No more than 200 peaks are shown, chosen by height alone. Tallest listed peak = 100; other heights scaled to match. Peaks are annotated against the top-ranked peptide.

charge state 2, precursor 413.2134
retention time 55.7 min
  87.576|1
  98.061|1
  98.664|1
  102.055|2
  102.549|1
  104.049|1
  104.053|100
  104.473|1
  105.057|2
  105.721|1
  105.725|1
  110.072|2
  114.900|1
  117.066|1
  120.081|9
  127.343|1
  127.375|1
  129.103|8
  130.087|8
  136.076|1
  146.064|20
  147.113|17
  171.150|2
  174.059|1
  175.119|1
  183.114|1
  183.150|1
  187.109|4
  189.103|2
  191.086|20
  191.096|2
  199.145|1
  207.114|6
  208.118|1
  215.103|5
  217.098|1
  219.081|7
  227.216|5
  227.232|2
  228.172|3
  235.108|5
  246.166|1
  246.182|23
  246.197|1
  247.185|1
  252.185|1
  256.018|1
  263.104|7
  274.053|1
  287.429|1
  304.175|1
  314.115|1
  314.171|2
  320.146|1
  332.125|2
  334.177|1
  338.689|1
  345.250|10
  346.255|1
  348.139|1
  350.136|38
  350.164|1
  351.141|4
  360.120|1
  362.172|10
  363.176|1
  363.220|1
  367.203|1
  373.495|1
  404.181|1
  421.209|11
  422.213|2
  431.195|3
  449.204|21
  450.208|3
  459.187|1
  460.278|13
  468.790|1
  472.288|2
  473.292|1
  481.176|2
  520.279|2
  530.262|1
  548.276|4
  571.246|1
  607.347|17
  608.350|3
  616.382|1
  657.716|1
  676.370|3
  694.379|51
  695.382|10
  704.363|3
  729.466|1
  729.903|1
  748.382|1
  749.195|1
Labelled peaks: 104.053 is M immonium; 105.057 is M immonium iso1; 120.081 is F immonium; 129.103 is y1-H2O; 130.087 is y1-NH3; 147.113 is y1; 171.150 is VV-CO internal; 187.109 is DV-CO internal; 191.086 is a2; 199.145 is VV internal; 207.114 is SF-CO internal; 208.118 is SF-CO internal iso1; 215.103 is DV internal; 217.098 is SF-H2O internal; 219.081 is b2; 228.172 is y2-H2O; 235.108 is SF internal; 246.182 is y2; 247.185 is y2 iso1; 263.104 is FD internal; 304.175 is y5^2+; 314.171 is DVV internal; 332.125 is SFD-H2O internal; 338.689 is y6-H2O^2+; 345.250 is y3; 346.255 is y3 iso1; 348.139 is b3-H2O; 350.136 is SFD internal; 351.141 is SFD internal iso1; 362.172 is FDV internal; 363.176 is FDV internal iso1; 449.204 is SFDV internal; 450.208 is SFDV internal iso1; 460.278 is y4; 481.176 is b4; 607.347 is y5; 608.350 is y5 iso1; 676.370 is y6-H2O; 694.379 is y6; 695.382 is y6 iso1
Rank 1: MSFDVVK
Posterior probability: 0.99
Next best: none in contention
PTMs: none
Monoisotopic mass: 824.4102 Da
Intensity explained: 80%
Bonds covered: 6 of 6
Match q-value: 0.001
Protein match: Coatomer subunit gamma-2 (copg2, Q9PUE4)
Taxon: Danio rerio
Precursor neutral mass: 824.412 Da

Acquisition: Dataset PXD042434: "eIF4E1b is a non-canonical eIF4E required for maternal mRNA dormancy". The material is from Danio rerio. Proteins were proteolysed with trypsin. The peptide ions were fragmented by HCD.